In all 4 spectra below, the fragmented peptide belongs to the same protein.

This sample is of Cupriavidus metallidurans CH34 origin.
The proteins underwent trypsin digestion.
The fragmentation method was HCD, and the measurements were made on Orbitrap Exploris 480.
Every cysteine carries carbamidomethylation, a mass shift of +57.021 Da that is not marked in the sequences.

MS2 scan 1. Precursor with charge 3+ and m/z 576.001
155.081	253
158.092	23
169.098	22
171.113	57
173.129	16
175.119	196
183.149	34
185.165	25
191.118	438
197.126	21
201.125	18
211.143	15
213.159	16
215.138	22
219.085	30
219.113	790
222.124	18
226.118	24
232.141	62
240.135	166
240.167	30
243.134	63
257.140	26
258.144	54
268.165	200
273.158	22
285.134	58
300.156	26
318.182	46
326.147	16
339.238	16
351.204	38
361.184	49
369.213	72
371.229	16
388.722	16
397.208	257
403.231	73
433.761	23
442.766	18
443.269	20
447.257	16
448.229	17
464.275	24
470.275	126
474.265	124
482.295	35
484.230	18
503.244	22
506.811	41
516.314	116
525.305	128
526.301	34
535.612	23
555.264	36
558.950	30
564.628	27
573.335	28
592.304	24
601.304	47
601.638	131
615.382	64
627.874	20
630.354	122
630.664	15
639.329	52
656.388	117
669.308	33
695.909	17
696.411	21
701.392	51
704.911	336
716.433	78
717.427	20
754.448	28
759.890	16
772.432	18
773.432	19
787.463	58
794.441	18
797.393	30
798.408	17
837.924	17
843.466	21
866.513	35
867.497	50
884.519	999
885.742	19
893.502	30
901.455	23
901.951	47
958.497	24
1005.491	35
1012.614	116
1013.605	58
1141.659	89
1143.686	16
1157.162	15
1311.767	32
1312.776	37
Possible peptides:
#1 FAVPGLEKPATVLIDR (very high, 99%)
Ion assignments: internal PG = 155.081; y1-NH3+ = 158.092; internal PA = 169.098; internal AV = 171.113; internal TV-CO = 173.129; y1+ = 175.119; internal VL-CO = 185.165; a2+ = 191.118; internal TV = 201.125; internal VL = 213.159; internal LE-CO = 215.138; b2+ = 219.113; internal EK-H2O = 240.135; internal LE = 243.134; internal EK = 258.144; internal AVP = 268.165; internal GLE = 300.156; b3+ = 318.182; internal PATV = 369.213; internal LEK = 371.229; internal PGLE = 397.208; y3+ = 403.231; y8-H2O++ = 433.761; y8++ = 442.766; y8++ iso1 = 443.269; y13+++ = 470.275; internal PATVL = 482.295; y9++ = 506.811; y4+ = 516.314; internal PGLEK = 525.305; y5+ = 615.382; y11++ = 627.874; y12++ = 656.388; y13-H2O++ = 695.909; y13-H2O++ iso1 = 696.411; y13++ = 704.911; y6+ = 716.433; y14++ = 754.448; y7+ = 787.463; y8-H2O+ = 866.513; y8-NH3+ = 867.497; y8+ = 884.519; y9+ = 1012.614; y10+ = 1141.659; y12+ = 1311.767; y12+ iso1 = 1312.776
Probably mixed in: HFAQANKPIAAVCHGAQLLAAAGVLEGR (5+), giving y2+ = 232.141; b2+ = 285.134; y3+ = 361.184; y4+ = 474.265; b4+ = 484.230; b5+ = 555.264; y5+ = 573.335; y6+ = 630.354; b6+ = 669.308; y7+ = 701.392; y8+ = 772.432; y9+ = 843.466

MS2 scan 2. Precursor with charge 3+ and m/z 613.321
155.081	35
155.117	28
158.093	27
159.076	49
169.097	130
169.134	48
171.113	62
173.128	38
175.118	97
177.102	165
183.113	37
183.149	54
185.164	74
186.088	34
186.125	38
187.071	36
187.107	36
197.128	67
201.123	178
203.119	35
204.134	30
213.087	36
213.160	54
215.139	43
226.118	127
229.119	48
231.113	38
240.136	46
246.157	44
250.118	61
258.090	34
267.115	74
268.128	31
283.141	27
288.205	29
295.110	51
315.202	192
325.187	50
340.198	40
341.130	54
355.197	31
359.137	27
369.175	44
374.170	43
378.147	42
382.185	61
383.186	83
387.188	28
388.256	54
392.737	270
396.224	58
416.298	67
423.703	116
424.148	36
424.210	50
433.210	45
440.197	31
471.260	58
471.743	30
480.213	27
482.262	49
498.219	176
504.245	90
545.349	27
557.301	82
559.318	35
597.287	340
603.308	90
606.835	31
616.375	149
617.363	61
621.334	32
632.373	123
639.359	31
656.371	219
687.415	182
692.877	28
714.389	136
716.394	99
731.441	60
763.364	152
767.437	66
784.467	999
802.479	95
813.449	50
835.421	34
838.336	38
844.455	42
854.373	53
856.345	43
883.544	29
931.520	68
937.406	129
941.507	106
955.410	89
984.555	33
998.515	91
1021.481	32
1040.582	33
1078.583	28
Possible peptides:
#1 VPDGLDPCTVPAAELRK (very high, 99%)
Ion assignments: a2+ = 169.134; b2+ = 197.128; internal PAA = 240.136; internal PCT-H2O = 341.130; internal PCT = 359.137; b4+ = 369.175; y7++ = 392.737; y3+ = 416.298; b5+ = 482.262; internal PDGLD = 498.219; y4+ = 545.349; b6+ = 597.287; y5+ = 616.375; y11++ = 621.334; y6+ = 687.415; y7-NH3+ = 767.437; y7+ = 784.467; b8+ = 854.373; y8+ = 883.544; b9-H2O+ = 937.406; b9+ = 955.410

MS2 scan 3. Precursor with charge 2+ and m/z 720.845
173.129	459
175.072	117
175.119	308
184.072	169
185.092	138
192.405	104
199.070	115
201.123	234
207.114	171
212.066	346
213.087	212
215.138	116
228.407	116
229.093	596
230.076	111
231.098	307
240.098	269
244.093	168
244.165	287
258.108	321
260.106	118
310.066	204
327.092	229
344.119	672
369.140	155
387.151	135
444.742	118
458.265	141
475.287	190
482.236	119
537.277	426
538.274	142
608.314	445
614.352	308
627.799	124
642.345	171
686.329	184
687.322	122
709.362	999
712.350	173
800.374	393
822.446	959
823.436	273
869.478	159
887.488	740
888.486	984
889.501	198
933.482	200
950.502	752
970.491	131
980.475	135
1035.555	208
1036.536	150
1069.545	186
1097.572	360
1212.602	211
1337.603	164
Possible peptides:
#1 NNDFQLTAGASFR (very high, 99%)
Ion assignments: y1+ = 175.119; b2-NH3+ = 212.066; internal LT = 215.138; b2+ = 229.093; internal ND = 230.076; b3-NH3+ = 327.092; b3+ = 344.119; y5+ = 537.277; y6+ = 608.314; y7+ = 709.362; y8+ = 822.446; y9-NH3+ = 933.482; y9+ = 950.502; y10+ = 1097.572; y11+ = 1212.602

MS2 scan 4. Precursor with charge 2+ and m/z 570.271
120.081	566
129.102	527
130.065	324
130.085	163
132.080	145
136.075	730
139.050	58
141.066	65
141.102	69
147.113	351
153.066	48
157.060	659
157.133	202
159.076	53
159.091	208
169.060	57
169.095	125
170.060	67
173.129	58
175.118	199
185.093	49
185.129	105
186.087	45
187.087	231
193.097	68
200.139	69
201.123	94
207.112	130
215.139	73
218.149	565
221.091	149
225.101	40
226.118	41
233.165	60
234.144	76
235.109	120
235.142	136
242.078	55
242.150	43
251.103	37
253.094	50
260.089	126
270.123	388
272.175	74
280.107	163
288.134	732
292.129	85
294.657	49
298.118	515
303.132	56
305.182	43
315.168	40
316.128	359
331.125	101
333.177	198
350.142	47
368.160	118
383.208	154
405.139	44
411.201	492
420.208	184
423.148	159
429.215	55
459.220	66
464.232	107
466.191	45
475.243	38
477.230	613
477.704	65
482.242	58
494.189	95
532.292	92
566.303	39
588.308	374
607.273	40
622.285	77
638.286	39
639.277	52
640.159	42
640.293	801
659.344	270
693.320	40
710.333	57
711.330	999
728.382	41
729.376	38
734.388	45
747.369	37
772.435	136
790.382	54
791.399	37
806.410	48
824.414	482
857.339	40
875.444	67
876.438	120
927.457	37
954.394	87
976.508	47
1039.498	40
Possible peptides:
#1 EWLAYGSDAK (very high, 99%)
Ion assignments: y1-H2O+ = 129.102; y1-NH3+ = 130.085; immonium Y = 136.075; y1+ = 147.113; internal LA-CO = 157.133; immonium W = 159.091; internal LA = 185.129; internal YG-CO = 193.097; y2-H2O+ = 200.139; y2-NH3+ = 201.123; internal AY-CO = 207.112; y2+ = 218.149; internal YG = 221.091; internal AY = 235.109; internal GSD-H2O = 242.078; internal GSD = 260.089; a2+ = 288.134; internal AYG = 292.129; b2-H2O+ = 298.118; y3-H2O+ = 315.168; b2+ = 316.128; internal GSDA = 331.125; y3+ = 333.177; b3-H2O+ = 411.201; y4+ = 420.208; internal YGSD = 423.148; b3+ = 429.215; y5-H2O+ = 459.220; y5+ = 477.230; b4-H2O+ = 482.242; y6-H2O+ = 622.285; y6+ = 640.293; y7-H2O+ = 693.320; y7+ = 711.330; y8-H2O+ = 806.410; y8+ = 824.414

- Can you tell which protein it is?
  Penicillin amidase (Peptidase S45) (Rmet_5635, Q1LBI2).

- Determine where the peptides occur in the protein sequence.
  FAVPGLEKPATVLIDR (34-49), EWLAYGSDAK (117-126), VPDGLDPCTVPAAELRK (216-232), NNDFQLTAGASFR (737-749).

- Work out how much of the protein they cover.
  Coverage by residue: 56 of 812 (7%).